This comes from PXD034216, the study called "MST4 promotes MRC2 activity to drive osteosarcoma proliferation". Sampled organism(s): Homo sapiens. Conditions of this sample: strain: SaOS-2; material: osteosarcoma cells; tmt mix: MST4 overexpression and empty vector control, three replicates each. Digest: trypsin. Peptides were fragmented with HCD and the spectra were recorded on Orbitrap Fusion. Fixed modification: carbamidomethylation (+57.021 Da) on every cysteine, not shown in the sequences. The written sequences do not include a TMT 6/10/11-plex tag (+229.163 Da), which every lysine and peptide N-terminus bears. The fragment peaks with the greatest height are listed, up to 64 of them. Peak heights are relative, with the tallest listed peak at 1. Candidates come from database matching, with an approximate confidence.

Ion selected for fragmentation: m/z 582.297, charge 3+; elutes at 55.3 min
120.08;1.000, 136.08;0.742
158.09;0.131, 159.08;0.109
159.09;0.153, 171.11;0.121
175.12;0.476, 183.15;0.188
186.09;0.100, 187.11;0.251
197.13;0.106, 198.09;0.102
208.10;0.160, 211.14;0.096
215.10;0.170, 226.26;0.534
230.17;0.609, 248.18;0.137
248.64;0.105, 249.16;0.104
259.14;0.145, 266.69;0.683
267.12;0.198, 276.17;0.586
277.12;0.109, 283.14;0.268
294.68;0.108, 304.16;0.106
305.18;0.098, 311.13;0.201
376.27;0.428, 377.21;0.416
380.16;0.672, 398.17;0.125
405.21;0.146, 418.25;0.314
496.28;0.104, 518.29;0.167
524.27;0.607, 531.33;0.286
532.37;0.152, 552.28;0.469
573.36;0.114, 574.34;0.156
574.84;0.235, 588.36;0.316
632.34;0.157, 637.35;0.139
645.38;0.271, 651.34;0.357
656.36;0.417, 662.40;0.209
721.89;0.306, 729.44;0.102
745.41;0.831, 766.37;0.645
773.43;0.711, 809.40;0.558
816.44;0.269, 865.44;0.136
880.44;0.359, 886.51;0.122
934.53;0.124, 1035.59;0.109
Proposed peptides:
1. M(+15.99)FLGDAVDVFETR (99%)
Mods: oxidation on M1
Calculated mass: 1743.8705 Da
Intensity explained: 44%
Cleavages seen: 11 of 12
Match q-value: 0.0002
From protein: Nucleoporin p58/p45 (NUP58, Q9BVL2)
Protein's organism: Homo sapiens
Measured neutral mass: 1743.869 Da
Peak annotations: 120.08 (immonium F); 745.41 (b5-CH4SO); 766.37 (y6); 230.17 (cleaved tag); 524.27 (b2); 276.17 (y2); 809.40 (b5); 175.12 (y1); 552.28 (y4); 377.21 (b1); 880.44 (b6); 651.34 (y5); 816.44 (b6-CH4SO); 405.21 (y3); 259.14 (y2-NH3); 637.35 (b3); 865.44 (y7); 158.09 (y1-NH3); 573.36 (b3-CH4SO); 496.28 (a2)